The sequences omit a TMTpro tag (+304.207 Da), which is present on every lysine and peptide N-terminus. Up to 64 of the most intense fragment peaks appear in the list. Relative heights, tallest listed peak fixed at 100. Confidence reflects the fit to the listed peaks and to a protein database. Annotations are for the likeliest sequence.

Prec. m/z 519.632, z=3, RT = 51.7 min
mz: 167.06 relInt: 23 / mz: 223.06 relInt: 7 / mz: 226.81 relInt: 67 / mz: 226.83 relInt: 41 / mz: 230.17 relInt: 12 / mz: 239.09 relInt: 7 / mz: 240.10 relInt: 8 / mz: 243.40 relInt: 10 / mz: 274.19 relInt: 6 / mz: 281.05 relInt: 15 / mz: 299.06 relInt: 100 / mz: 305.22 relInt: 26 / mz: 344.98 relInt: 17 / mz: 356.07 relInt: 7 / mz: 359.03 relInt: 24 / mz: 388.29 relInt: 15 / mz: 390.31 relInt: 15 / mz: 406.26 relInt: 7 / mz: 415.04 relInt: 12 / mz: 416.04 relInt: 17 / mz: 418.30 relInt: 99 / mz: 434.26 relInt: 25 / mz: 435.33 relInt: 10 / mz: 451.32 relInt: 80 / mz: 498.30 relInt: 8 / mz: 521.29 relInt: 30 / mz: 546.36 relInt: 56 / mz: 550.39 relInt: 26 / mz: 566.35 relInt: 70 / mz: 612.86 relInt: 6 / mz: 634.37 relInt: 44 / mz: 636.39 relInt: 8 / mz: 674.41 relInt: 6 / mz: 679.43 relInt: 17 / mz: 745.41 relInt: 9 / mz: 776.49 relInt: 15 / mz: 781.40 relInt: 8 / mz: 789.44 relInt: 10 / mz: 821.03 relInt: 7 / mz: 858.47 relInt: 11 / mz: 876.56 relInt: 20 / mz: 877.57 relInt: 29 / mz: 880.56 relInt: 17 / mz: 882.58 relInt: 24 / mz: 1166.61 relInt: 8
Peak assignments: y1 451.32; b3 634.37; b2 521.29; whole tag 305.22; y2 550.39; y3 679.43; y4 776.49; prec-CH4SO+++ 498.30; b4 781.40
Possible sequences:
- SEIM[+15.9949]PEVK | very high, 99%
Modifications: oxidation on M4; Monoisotopic mass: 1555.8777 Da; Intensity explained: 24%; Bond coverage: 6 of 7; Observed mass: 1555.874 Da

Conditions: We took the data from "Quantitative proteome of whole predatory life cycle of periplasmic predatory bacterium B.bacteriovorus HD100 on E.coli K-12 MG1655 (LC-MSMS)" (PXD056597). The specimen is from Bdellovibrio bacteriovorus HD100. Enzyme used for proteolysis: trypsin. Source instrument: Orbitrap Fusion Lumos.